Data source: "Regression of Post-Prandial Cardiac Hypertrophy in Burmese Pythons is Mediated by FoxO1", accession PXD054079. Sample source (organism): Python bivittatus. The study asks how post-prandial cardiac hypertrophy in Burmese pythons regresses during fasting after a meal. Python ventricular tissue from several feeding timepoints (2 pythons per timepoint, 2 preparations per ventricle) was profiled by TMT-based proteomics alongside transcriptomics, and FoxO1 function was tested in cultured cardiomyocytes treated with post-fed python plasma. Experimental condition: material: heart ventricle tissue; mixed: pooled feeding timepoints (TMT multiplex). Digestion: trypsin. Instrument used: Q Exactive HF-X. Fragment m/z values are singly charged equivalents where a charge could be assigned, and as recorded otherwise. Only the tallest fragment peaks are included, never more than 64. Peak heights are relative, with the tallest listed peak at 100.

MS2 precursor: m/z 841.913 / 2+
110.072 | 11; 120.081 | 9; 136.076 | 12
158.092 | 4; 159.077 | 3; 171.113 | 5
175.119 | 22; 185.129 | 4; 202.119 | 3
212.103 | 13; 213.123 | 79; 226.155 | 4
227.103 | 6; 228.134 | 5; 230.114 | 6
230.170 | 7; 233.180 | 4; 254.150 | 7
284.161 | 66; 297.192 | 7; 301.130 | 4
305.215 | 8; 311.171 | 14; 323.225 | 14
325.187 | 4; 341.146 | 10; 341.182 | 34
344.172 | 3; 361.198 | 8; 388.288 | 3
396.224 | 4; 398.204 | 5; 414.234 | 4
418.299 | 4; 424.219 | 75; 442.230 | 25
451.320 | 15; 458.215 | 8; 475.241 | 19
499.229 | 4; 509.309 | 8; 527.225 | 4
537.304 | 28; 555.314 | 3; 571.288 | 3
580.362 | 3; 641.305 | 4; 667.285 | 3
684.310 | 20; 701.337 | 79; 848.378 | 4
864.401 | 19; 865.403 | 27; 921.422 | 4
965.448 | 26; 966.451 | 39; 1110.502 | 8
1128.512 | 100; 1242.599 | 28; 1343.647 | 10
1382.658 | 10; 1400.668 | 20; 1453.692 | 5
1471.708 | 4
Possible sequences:
1) [+42.0106]-AVAGTLYTYPENWR: 99%
PTMs: acetylation on the N-terminus; Elemental formula: C78H111N19O23; Intensity explained: 70%; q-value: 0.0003; Source protein: Elongation factor 1-gamma isoform X1 (EEF1G, A0A9F2R988); Organism: Python bivittatus; Residues the ladder does not order: A1-V2, P10-E11
Peaks accounted for: imm. Y = 136.076, y1-NH3 = 158.092, int. GT = 159.077, int. VA = 171.113, y1 = 175.119, a2 = 185.129, int. AGT-H2O = 212.103, b2 = 213.123, int. PE = 227.103, int. VAG = 228.134, int. AGT = 230.114, b3 = 284.161, int. NW = 301.130, int. PEN = 341.146, b4 = 341.182, y2-NH3 = 344.172, y2 = 361.198, a5 = 414.234, b5-H2O = 424.219, b5 = 442.230, y3-NH3 = 458.215, y3 = 475.241, int. PENW = 527.225, b6-H2O = 537.304, b6 = 555.314, y5-NH3 = 684.310, y5 = 701.337, y6 = 864.401, y7 = 965.448, y8-H2O = 1110.502, y8 = 1128.512